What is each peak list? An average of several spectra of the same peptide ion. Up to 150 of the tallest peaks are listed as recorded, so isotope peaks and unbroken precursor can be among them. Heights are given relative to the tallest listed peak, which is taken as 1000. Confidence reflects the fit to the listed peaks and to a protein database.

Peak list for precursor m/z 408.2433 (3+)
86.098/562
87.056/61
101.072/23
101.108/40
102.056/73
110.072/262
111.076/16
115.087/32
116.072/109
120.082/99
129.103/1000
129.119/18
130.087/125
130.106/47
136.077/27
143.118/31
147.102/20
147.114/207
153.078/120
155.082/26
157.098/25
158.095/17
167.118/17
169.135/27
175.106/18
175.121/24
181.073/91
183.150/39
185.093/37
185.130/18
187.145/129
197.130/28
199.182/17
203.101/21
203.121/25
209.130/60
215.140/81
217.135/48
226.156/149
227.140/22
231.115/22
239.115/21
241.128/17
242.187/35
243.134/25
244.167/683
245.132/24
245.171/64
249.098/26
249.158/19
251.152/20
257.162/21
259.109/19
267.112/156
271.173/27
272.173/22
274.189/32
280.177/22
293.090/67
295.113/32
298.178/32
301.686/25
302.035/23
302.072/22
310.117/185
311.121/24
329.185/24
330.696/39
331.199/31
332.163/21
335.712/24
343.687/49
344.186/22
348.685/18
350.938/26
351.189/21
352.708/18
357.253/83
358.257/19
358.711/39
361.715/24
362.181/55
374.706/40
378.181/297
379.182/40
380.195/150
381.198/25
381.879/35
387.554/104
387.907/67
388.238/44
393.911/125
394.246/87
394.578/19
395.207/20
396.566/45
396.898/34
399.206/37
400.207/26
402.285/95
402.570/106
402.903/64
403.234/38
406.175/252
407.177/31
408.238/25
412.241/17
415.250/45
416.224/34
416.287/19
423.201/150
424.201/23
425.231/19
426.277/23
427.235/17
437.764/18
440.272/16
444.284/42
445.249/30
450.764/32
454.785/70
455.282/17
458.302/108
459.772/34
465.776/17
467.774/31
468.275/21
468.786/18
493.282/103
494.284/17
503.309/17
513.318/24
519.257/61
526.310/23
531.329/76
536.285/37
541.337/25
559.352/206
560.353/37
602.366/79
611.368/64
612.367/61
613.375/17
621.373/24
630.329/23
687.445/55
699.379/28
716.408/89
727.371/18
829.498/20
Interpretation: (carb)-HEIIKTTLPK
Reliability: 0.90
Other contenders: HEIIK(carb)TTLPK (0.05)
Localization is not certain.
Modifications: carbamylation on the N-terminus; Elemental formula: C55H95N15O16; Calculated mass: 1221.7081 Da; Bond coverage: 9 of 9; Protein: Large ribosomal subunit protein bL17 (rplQ, P0AG44); Protein's organism: Escherichia coli; Order not fixed by the main ion series: none
Ions assigned for the first candidate:
86.10	Imm-L/I
101.11	Imm-K
102.06	Imm-E
110.07	Imm-H
111.08	Imm-H M+1
129.10	y1-18
130.09	y1-17
130.11	y1-18 M+1
147.11	y1
153.08	a1
181.07	b1
203.10	b3-18^2+
226.16	y2-18
227.14	y2-17
244.17	y2
245.17	y2 M+1
271.17	y5-18^2+
280.18	y5^2+
310.12	b2
311.12	b2 M+1
331.20	internal KTT
335.71	y6-17^2+
357.25	y3
358.26	y3 M+1
374.71	b6-17^2+
395.21	a3
402.57	prec-17^3+
402.90	prec-17^3+ M+1
403.23	prec-17^3+ M+2
423.20	b3
424.20	b3 M+1
425.23	b7-17^2+
444.28	internal IKTT
458.30	y4
513.32	y9-17^2+
536.29	b4
541.34	y5-18
559.35	y5
560.35	y5 M+1
687.45	y6

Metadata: The material is from Escherichia coli. Method used for fragmentation: HCD.